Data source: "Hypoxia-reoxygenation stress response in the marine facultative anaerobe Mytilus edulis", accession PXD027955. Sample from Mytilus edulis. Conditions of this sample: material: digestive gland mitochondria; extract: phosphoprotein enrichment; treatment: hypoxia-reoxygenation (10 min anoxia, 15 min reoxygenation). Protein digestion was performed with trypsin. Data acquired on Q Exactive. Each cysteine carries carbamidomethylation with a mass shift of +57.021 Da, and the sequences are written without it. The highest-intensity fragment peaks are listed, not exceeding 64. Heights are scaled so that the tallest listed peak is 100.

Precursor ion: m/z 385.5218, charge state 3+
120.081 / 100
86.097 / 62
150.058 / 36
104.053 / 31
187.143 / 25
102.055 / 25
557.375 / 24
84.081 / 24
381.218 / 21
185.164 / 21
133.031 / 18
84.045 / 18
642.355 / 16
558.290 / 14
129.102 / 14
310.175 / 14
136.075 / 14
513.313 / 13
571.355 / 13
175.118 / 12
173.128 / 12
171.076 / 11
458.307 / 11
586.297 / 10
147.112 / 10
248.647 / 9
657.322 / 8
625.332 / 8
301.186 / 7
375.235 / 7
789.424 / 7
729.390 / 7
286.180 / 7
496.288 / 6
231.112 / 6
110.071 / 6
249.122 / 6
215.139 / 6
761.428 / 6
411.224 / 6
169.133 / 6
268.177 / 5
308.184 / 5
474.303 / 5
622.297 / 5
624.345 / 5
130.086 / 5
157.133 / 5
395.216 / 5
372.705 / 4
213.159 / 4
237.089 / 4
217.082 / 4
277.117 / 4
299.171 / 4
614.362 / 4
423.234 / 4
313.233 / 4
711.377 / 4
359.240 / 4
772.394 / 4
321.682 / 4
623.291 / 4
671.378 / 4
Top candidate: KRIDEFESM (prob. 0.99)
PTMs: none; Chemical formula: C49H79N13O17S; Mass error: -0.2 ppm; Matched intensity: 52%; Cleavages seen: 5 of 8; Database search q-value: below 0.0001; Species: Mytilus edulis; Stretches of unproven order: K1-D4
Fragment assignments: 120.081 F immonium; 86.097 L/I immonium; 150.058 y_1+; 104.053 M immonium; 102.055 E immonium; 84.081 K-NH3 immonium; 84.045 E-H2O immonium; 642.355 b_5+; 513.313 b_4+; 248.647 b_4-NH3++; 625.332 b_5-NH3+; 789.424 b_6+; 496.288 b_4-NH3+; 249.122 int EF-CO; 761.428 a_6+; 268.177 b_2-NH3+; 624.345 b_5-H2O+; 395.216 b_6++; 237.089 y_2+; 217.082 int ES; 277.117 int EF; 614.362 a_5+; 772.394 b_6-NH3+; 321.682 b_5++